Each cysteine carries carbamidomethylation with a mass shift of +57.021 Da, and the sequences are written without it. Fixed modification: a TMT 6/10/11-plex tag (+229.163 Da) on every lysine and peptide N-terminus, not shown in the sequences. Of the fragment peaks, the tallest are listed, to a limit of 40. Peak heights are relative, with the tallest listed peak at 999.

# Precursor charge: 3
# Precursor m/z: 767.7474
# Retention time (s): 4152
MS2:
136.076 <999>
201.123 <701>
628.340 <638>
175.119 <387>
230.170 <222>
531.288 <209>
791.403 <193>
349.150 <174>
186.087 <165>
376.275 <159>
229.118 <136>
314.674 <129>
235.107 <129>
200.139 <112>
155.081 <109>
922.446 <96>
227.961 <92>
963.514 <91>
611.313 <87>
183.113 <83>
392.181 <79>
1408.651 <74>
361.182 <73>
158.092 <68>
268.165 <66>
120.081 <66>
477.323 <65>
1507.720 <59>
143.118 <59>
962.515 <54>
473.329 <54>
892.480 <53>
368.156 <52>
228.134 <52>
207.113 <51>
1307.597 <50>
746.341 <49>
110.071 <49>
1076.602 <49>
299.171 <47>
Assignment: EEEEYTVTTAPVFVTK (confidence 60%)
Fragment matches:
* 376.28 = y1+
* 477.32 = y2+
* 746.34 = b4+
* 963.51 = y15-NH3++
* 268.17 = internal-APV
* 120.08 = imm. F
* 136.08 = imm. Y
* 230.17 = tag ion

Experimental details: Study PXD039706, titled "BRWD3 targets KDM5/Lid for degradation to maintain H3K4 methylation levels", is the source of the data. Species of origin: Drosophila melanogaster. Recorded for this sample: material: embryos; time: 18-24 h after egg laying; extract: anti-HA immunoprecipitation; mixed conditions: BRWD3-HA IP and Oregon-R control IP, 3 replicates each. The protease used was trypsin. Run on Orbitrap Fusion, fragmented with HCD.